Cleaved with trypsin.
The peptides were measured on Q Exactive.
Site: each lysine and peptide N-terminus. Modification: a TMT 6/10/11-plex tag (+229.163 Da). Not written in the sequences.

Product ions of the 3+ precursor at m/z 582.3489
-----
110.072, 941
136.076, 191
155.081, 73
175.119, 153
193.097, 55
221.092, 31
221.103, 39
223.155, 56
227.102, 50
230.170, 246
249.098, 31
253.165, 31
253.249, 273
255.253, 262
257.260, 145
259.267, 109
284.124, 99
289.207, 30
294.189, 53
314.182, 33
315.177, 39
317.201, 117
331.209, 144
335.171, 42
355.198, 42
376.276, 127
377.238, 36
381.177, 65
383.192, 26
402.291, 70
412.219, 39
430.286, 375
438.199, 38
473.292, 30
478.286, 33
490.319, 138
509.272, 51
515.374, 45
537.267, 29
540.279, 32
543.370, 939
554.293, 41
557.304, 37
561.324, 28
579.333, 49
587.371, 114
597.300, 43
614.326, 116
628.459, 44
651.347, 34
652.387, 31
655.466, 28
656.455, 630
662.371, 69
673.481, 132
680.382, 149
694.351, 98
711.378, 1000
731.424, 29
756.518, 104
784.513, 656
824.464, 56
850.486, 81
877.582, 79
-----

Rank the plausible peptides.
SILIQHIPGPEGVR
Estimated probability: 99%

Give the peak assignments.
175.119 (y1), 331.209 (y3), 557.304 (y5), 614.326 (y6), 711.378 (y7), 824.464 (y8), 317.201 (b1), 430.286 (b2), 543.370 (b3), 656.455 (b4), 784.513 (b5), 314.182 (y3-NH3), 540.279 (y5-NH3), 597.300 (y6-NH3), 694.351 (y7-NH3), 289.207 (a1), 402.291 (a2), 515.374 (a3), 628.459 (a4), 756.518 (a5), 155.081 (internal PG), 227.102 (internal PE), 284.124 (internal GPE), 381.177 (internal PGPE), 383.192 (internal PEGV), 438.199 (internal PGPEG), 537.267 (internal PGPEGV), 110.072 (H immonium), 230.170 (whole tag)
Looks chimeric with: FTTTIGYGSPNK/3 at m/z 581.99, with 376.276 (y1), 478.286 (b2), 490.319 (y2), 579.333 (b3), 587.371 (y3), 680.382 (b4), 731.424 (y5), 850.486 (b6)